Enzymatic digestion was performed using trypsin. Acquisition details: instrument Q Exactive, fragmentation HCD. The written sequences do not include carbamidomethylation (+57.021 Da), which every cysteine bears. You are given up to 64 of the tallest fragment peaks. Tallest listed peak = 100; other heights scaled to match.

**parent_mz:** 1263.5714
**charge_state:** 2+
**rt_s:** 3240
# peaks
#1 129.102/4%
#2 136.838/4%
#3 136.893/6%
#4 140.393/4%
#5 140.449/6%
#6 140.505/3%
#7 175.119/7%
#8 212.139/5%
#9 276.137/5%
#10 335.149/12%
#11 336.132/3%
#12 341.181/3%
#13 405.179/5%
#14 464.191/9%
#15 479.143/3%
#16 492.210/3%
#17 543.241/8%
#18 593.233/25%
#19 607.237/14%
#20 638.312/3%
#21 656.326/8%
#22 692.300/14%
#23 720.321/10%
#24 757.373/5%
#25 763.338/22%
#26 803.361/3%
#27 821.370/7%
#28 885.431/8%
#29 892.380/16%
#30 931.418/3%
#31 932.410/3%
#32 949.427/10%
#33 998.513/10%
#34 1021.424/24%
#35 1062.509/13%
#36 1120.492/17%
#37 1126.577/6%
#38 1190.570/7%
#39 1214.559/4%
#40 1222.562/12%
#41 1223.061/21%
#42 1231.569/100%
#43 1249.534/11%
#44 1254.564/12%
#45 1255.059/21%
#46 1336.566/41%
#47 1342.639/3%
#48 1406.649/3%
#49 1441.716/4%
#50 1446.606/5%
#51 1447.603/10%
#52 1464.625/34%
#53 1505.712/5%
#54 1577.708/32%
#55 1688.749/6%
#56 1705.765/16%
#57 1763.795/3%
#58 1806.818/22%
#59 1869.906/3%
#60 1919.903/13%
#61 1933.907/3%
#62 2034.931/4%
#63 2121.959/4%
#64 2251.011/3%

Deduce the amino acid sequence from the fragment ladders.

Precursor m/z = 1263.5714, charge = 2+, neutral mass = 2525.128 Da.

Reading the y ions from the C-terminus, with water plus a proton (19.018) as the start:
y1 175.119: +156.101 = R
y2 335.149: +160.030 = C(+57.02)
y3 464.191: +129.042 = E
y4 593.233: +129.042 = a mass that would fit E
y5 692.300: +99.067 = V
y6 763.338: +71.038 = A
y7 892.380: +129.042 = E
y8 1021.424: +129.044 = E
y9 1120.492: +99.068 = V
y10 1249.534: +129.042 = E
y11 1336.566: +87.032 = S
y12 1464.625: +128.059 = Q
y13 1577.708: +113.083 = L/I
y14 1705.765: +128.057 = Q
y15 1806.818: +101.053 = T
y16 1919.903: +113.085 = L/I
y17 2034.931: +115.028 = D
y18 2121.959: +87.028 = S
y19 2251.011: +129.052 = E
Gap between the last y ion and the whole peptide (MH+): 275.12 = perhaps F + Q, or K + M(+15.99) (order unknown)

Starting from a proton (1.007), the b series reads from the N-terminus:
b2 276.137: +275.130 = perhaps F + Q, or K + M(+15.99) (order unknown)
b3 405.179: +129.042 = E
b4 492.210: +87.031 = S
b5 607.237: +115.027 = D
b6 720.321: +113.084 = L/I
b7 821.370: +101.049 = T
b8 949.427: +128.057 = Q
b9 1062.509: +113.082 = L/I
b10 1190.570: +128.061 = Q
b12 1406.649: +216.079 = perhaps D + T, or E + S (order unknown)
b13 1505.712: +99.063 = V
b15 1763.795: +258.083 = a mass that would fit E + E
b17 1933.907: +170.112 = perhaps A + V, or G + L/I (order unknown)

Putting the steps together: <gap 275.130>ESDLTQLQSEVEEAV<gap 129.042>ECR. This is not a full sequence. Each L may be isoleucine.

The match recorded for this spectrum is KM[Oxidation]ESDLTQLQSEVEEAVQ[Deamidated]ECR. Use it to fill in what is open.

KM[Oxidation] weighs 275.130, for the gap of 275.130.
Q[Deamidated] weighs 129.043, for the gap of 129.042.
Calculated mass 2525.126 Da; observed 2525.128 Da.

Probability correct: 0.99
Fragment annotation:
y1: 175.119
y2: 335.149
y3: 464.191
y4: 593.233
y5: 692.300
y6: 763.338
y7: 892.380
y8: 1021.424
y9: 1120.492
y10: 1249.534
y11: 1336.566
y12: 1464.625
y13: 1577.708
y14: 1705.765
y15: 1806.818
y16: 1919.903
y17: 2034.931
y18: 2121.959
y19: 2251.011
b2: 276.137
b3: 405.179
b4: 492.210
b5: 607.237
b6: 720.321
b7: 821.370
b8: 949.427
b9: 1062.509
b10: 1190.570
b12: 1406.649
b13: 1505.712
b15: 1763.795
b17: 1933.907
y12-H2O: 1446.606
y12-NH3: 1447.603
y14-NH3: 1688.749
b2-CH4SO: 212.139
b3-CH4SO: 341.181
b5-CH4SO: 543.241
b6-CH4SO: 656.326
b7-CH4SO: 757.373
b7-H2O: 803.361
b8-CH4SO: 885.431
b8-H2O: 931.418
b8-NH3: 932.410
b9-CH4SO: 998.513
b10-CH4SO: 1126.577
b12-CH4SO: 1342.639
b13-CH4SO: 1441.716
b17-CH4SO: 1869.906
parent-CH4SO++: 1231.569
parent-H2O++: 1254.564
parent-NH3++: 1255.059
int. M[Oxidation]ESD: 479.143